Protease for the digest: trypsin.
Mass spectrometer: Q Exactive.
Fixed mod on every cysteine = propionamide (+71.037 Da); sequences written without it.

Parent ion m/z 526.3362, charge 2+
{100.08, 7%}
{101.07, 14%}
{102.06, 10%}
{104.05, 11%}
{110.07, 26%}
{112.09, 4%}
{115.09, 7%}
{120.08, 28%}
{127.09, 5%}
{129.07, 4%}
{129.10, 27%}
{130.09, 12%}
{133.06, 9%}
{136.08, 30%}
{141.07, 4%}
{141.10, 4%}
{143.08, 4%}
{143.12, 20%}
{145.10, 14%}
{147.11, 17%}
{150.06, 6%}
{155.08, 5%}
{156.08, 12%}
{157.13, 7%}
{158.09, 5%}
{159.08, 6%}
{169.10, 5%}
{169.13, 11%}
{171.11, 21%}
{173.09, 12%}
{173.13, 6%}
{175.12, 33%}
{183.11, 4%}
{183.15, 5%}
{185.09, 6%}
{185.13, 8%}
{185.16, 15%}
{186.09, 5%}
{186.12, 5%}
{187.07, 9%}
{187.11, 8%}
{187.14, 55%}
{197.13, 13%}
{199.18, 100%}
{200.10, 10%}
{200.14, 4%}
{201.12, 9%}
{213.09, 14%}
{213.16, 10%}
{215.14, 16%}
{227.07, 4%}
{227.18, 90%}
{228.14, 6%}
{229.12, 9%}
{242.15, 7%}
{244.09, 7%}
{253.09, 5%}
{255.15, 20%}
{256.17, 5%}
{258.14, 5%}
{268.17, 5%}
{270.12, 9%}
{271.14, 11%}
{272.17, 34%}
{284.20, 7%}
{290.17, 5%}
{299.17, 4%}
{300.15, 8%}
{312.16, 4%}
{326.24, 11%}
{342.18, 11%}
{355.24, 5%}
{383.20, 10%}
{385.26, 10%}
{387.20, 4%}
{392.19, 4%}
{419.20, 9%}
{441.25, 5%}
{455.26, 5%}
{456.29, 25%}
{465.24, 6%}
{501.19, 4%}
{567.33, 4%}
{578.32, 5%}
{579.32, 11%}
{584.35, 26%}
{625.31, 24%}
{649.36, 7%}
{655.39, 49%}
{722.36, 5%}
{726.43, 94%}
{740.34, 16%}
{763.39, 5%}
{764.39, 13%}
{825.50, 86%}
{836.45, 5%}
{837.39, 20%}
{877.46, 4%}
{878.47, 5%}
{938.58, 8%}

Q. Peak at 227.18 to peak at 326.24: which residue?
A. gap=99.06; residue=valine (V); residue mass=99.07

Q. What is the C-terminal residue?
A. Arginine, R.

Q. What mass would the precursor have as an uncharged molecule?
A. The m/z less the proton mass (1.00728), all multiplied by 2, is 1050.658 Da.

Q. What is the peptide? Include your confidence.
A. LLVAAQAIPR 0.99

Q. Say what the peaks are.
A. 199.18 (a2), 726.43 (y7), 227.18 (b2), 825.50 (y8), 655.39 (y6), 272.17 (y2), 175.12 (y1), 584.35 (y5), 456.29 (y4), 171.11 (internal VA), 143.12 (internal VA-CO), 255.15 (y2-NH3), 185.16 (internal LV-CO), 101.07 (imm(Q)), 342.18 (internal AAQA), 326.24 (b3), 271.14 (internal AAQ), 385.26 (y3), 200.10 (internal AQ), 213.16 (internal LV), 938.58 (y9), 185.13 (internal AI), 284.20 (internal LVA), 157.13 (internal AI-CO), 242.15 (internal VAA), 115.09 (internal AA-CO), 158.09 (y1-NH3), 355.24 (internal LVAA), 567.33 (y5-NH3), 143.08 (internal AA), 112.09 (imm(R-NH3))

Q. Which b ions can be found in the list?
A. b2 and b3.

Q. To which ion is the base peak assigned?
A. The peak at m/z 199.18 is a2: the first 2 residues (LL), charge 1+, minus CO.

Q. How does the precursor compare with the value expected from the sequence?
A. Error in ppm: +2.7 (calculated m/z 526.3348).

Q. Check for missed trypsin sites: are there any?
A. Missed cleavages: none.